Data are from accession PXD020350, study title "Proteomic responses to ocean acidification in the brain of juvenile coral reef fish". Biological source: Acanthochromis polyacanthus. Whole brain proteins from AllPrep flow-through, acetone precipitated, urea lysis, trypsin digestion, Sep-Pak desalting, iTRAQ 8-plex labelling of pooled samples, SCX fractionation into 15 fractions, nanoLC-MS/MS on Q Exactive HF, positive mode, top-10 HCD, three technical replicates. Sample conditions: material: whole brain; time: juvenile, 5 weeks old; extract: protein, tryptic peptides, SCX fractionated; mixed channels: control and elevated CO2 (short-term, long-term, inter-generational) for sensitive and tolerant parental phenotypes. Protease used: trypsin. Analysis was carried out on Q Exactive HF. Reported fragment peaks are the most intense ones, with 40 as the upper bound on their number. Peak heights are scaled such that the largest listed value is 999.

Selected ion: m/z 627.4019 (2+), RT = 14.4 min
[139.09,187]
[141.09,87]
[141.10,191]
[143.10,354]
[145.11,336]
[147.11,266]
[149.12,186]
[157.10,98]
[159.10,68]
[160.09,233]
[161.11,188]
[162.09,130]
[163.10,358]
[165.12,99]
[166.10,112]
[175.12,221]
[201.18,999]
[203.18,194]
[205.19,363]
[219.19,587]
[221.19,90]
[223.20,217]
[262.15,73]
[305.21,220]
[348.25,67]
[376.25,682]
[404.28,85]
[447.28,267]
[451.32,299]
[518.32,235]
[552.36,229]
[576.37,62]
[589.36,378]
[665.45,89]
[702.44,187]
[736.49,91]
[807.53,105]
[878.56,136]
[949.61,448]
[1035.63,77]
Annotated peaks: 451.32 y1 +K[iTRAQ8plex]; 552.36 y2 +T; 665.45 y3 +I; 736.49 y4 +A; 807.53 y5 +A; 878.56 y6 +A; 376.25 b1 +[iTRAQ8plex]-A; 447.28 b2 +A; 518.32 b3 +A; 589.36 b4 +A; 702.44 b5 +I; 348.25 a1; 305.21 cleaved tag
Peptide matches:
1. [iTRAQ8plex]-AAAAITK[iTRAQ8plex] (99%)
Molecular formula: C42[13C]14H100N14[15N]2O15; Calculated mass: 1252.7964 Da; Matched intensity: 32%; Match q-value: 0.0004